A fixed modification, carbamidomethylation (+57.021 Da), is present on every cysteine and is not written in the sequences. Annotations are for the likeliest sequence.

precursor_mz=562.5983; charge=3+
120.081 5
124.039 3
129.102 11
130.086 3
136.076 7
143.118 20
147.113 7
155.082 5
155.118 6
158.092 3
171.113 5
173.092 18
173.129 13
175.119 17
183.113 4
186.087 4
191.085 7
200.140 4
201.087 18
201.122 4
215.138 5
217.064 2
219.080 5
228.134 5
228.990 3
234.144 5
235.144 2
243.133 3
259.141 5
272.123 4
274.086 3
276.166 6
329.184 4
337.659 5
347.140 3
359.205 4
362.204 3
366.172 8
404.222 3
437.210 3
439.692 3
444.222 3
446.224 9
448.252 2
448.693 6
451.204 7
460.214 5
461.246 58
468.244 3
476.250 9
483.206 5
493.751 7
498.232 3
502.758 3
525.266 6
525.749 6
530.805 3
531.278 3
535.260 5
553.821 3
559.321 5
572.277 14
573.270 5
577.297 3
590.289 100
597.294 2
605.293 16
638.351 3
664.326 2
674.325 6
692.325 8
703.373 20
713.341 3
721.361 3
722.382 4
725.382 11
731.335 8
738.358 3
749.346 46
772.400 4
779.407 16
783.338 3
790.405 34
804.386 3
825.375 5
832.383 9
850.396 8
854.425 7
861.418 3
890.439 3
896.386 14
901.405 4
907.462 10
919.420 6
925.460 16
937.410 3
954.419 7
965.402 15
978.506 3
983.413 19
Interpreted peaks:
120.081	F immonium
158.092	y1-NH3
173.129	SL-CO internal
175.119	y1
183.113	b2-NH3
186.087	GQ internal
200.140	b2
201.122	SL internal
215.138	LE-CO internal
243.133	LE internal
259.141	y2-NH3
276.166	y2
329.184	b3
337.659	b6-H2O++
366.172	b7-H2O++
404.222	y3
439.692	b8-H2O++
444.222	y4-NH3
448.252	a4
448.693	b8++
460.214	y8-H2O++
461.246	y4
476.250	b4
483.206	b9-H2O++
572.277	y5-H2O
577.297	a5
590.289	y5
605.293	b5
664.326	a6
692.325	b6
703.373	y6
731.335	b7-H2O
749.346	b7
772.400	y7-H2O
790.405	y7
832.383	b8-CH4SO
896.386	b8
919.420	b9-CH4SO
965.402	b9-H2O
983.413	b9
Candidate: K(me)GEFESGM(ox)SLEGQTR 90%
PTMs: methylation on K1 and oxidation on M8
Elemental formula: C69H112N20O27S
Calculated mass: 1684.7726 Da
Mass error: +0.2 ppm
Share of listed intensity explained: 59%
Cleavages seen: 13 of 14
Observed mass: 1684.773 Da

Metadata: The sample: organism: Metallosphaera javensis and Candidatus Micrarchaeota ARM-1; material: whole cells; treatment: co-culture with symbiont ARM-1. Protease used: trypsin. Precursors were fragmented using HCD; instrument: Orbitrap Exploris 480.